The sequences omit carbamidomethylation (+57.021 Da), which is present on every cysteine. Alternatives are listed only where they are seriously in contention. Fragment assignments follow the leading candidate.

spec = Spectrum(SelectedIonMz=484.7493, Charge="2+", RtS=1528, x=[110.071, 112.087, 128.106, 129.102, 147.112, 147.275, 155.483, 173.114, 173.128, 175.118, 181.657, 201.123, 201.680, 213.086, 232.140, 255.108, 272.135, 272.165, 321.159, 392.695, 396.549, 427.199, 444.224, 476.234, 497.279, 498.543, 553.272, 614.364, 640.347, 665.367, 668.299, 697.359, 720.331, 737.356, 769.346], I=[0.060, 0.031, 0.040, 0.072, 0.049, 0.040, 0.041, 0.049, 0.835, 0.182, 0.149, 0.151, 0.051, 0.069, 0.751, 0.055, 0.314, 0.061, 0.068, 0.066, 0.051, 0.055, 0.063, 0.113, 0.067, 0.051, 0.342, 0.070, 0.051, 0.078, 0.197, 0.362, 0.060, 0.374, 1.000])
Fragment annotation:
y2 232.140
b7 737.356
y7 697.359
b2 272.135
y1 175.118
precursor-17^2+ 476.234
b7-17 720.331
b2-17 255.108
R-17 immonium 112.087
Interpretation: RDPGVPDGR (very high, 99%)
PTMs: none; Monoisotopic mass: 967.4835 Da; Mass error: +0.5 ppm; Backbone bonds with an ion: 3 of 8; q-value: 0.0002; Observed mass: 967.484 Da

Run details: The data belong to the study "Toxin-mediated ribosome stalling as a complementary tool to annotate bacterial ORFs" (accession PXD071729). Species sampled: Mycobacterium tuberculosis H37Rv. For digestion, trypsin was used. Instrument used: Orbitrap Eclipse.